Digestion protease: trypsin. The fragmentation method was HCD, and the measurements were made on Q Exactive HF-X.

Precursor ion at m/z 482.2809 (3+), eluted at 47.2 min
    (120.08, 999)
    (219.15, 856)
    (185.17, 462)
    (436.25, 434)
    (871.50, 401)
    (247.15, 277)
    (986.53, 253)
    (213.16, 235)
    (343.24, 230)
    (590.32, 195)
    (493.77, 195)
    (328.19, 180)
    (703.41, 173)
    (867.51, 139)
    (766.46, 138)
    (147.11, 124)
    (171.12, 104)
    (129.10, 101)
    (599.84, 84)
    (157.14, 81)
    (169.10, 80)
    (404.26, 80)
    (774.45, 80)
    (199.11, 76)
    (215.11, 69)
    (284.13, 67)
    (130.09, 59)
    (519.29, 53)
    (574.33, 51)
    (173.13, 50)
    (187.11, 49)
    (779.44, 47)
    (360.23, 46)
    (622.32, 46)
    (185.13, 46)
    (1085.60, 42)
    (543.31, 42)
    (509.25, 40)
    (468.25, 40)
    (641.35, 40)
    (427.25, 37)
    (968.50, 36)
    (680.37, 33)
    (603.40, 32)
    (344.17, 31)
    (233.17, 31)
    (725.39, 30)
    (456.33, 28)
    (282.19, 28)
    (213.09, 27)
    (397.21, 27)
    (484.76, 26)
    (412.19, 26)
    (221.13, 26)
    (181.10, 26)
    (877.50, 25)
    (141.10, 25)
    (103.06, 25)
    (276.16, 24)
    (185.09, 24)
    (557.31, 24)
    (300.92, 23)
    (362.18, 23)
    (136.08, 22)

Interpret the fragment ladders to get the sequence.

Taking the precursor at m/z 482.2809 with its charge of 3+, we get a neutral mass of 1443.821 Da.

Starting from water plus a proton (19.018), the y series reads from the C-terminus:
y1 147.11: +128.09 = K
y2 276.16: +129.05 = E
y3 404.26: +128.10 = K
y4 519.29: +115.03 = D
y5 590.32: +71.03 = A
y6 703.41: +113.09 = L/I
y7 774.45: +71.04 = A
y8 871.50: +97.05 = P
y9 986.53: +115.03 = D
y10 1085.60: +99.07 = V
The gap from the last y ion to the whole peptide (MH+) is 359.23, which corresponds to a stretch of undetermined residues

Take a proton (1.007) as the start and read the b series from the N-terminus:
b2 247.15: +246.14 = possibly F + V (order not shown)
b3 360.23: +113.08 = L/I
b5 574.33: +214.10 = possibly D + V (order not shown)

What the steps support is (246.14 Da)LVDPALADKEK; they leave the rest open. L = Leu or Ile.

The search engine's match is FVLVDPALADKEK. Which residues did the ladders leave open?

The gap of 246.14 is FV, calculated 246.137.
Peptide mass: 1443.797 Da (calculated).

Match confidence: 0.99
What each peak is:
120.08,imm. F
129.10,y_1-18
130.09,y_1-17
141.10,internal PA-28
147.11,y_1
157.14,internal AL-28
169.10,internal PA
185.09,internal DP-28
185.13,internal AL
185.17,internal VL-28
187.11,internal VD-28
213.09,internal DP
213.16,internal VL
215.11,internal VD
219.15,a_2
247.15,b_2
276.16,y_2
282.19,internal PAL
284.13,internal DPA
328.19,internal LVD
360.23,b_3
397.21,internal DPAL
404.26,y_3
427.25,y_8-18^2+
436.25,y_8^2+
468.25,internal PALAD
484.76,y_9-18^2+
493.77,y_9^2+
519.29,y_4
543.31,y_10^2+
574.33,b_5
590.32,y_5
599.84,y_11^2+
641.35,b_12-17^2+
703.41,y_6
774.45,y_7
871.50,y_8
986.53,y_9
1085.60,y_10